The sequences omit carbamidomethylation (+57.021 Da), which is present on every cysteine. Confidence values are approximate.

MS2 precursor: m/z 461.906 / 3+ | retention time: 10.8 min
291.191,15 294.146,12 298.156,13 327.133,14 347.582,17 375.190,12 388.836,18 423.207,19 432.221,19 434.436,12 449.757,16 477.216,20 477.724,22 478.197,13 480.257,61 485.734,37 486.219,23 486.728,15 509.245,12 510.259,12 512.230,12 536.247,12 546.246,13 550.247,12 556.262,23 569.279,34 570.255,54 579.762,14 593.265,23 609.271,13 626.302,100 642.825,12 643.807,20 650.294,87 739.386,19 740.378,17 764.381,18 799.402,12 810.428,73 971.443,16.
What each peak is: [(432.221, "y3"), (477.216, "y8-NH3^2"), (485.734, "y8^2"), (546.246, "internal KWCA"), (569.279, "y4"), (570.255, "y9-NH3^2"), (609.271, "y5-NH3"), (626.302, "y5"), (739.386, "y6"), (810.428, "y7")]
Proposed peptide: VKWCAIGHQER
Match confidence: 99%
Molecular formula: C60H94N20O16S; Share of listed intensity explained: 39%; Bond coverage: 6 of 10; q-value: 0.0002; Residues the ladder does not order: V1-W3, Q9-R11

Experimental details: Source organism: Ovis aries. The digestion used trypsin. Run on timsTOF Pro.